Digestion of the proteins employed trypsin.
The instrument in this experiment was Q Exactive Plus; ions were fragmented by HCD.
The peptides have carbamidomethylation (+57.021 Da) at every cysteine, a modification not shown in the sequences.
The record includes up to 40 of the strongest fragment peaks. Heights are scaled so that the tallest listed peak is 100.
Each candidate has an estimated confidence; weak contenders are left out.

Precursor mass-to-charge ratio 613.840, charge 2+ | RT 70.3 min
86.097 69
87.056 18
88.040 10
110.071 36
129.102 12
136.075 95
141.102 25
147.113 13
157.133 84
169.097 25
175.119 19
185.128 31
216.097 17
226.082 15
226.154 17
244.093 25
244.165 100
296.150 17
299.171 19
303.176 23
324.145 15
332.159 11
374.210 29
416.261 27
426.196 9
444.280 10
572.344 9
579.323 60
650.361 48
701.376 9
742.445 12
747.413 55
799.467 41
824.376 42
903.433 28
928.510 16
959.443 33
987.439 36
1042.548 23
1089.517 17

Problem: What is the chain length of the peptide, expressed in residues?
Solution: Number of residues: 12.

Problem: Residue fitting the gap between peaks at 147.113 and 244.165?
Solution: Taking the difference yields 97.052, in agreement with proline (P), residue mass 97.053.

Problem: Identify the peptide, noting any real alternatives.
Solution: ALNEGGLQSIPK (0.99)

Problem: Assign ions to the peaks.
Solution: 86.097 is imm. L/I; 87.056 is imm. N; 129.102 is y1-H2O; 147.113 is y1; 157.133 is a2; 185.128 is b2; 226.082 is EGG-H2O internal; 226.154 is y2-H2O; 244.093 is EGG internal; 244.165 is y2; 299.171 is b3; 444.280 is y4; 572.344 is y5; 742.445 is y7; 799.467 is y8; 928.510 is y9; 1042.548 is y10

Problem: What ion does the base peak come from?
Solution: m/z 244.165 is labelled y2, which refers to the last 2 residues (PK), charge 1+.